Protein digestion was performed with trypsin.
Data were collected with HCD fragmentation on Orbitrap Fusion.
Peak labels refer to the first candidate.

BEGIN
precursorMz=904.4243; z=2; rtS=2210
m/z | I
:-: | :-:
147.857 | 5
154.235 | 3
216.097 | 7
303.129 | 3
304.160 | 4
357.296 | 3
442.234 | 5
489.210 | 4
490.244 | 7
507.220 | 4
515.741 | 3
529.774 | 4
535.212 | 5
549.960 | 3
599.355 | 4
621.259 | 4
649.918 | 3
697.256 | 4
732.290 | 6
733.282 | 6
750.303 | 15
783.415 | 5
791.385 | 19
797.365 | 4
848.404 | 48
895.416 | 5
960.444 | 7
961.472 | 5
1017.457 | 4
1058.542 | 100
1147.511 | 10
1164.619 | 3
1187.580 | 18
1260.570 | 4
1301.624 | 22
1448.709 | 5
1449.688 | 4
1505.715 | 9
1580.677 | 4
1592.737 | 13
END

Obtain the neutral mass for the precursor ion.
1806.834 Da. Working: subtract the proton mass 1.00728 from the m/z, then multiply by 2.

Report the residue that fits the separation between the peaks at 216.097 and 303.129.
Taking the difference yields 87.032, in agreement with serine (S), residue mass 87.032.

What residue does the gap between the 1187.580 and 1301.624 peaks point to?
Taking the difference yields 114.044, in agreement with asparagine (N), residue mass 114.043.

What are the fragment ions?
* 304.160 = y2
* 490.244 = y3
* 791.385 = y6
* 848.404 = y7
* 1058.542 = y9
* 529.774 = y9^2+
* 1187.580 = y10
* 1301.624 = y11
* 1448.709 = y12
* 1505.715 = y13
* 1592.737 = y14
* 216.097 = b2
* 303.129 = b3
* 507.220 = b5
* 621.259 = b6
* 750.303 = b7
* 960.444 = b9
* 1017.457 = b10
* 489.210 = b5-18
* 732.290 = b7-18
* 733.282 = b7-17
* 895.416 = prec-18^2+

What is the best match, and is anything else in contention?
1. SQSGFNEPIGPGFWER (very strong)

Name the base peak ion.
m/z 1058.542: y9, the last 9 residues (PIGPGFWER), charge 1+.

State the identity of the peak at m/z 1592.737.
For m/z 1592.737, the assignment is y14: the last 14 residues (SGFNEPIGPGFWER), charge 1+.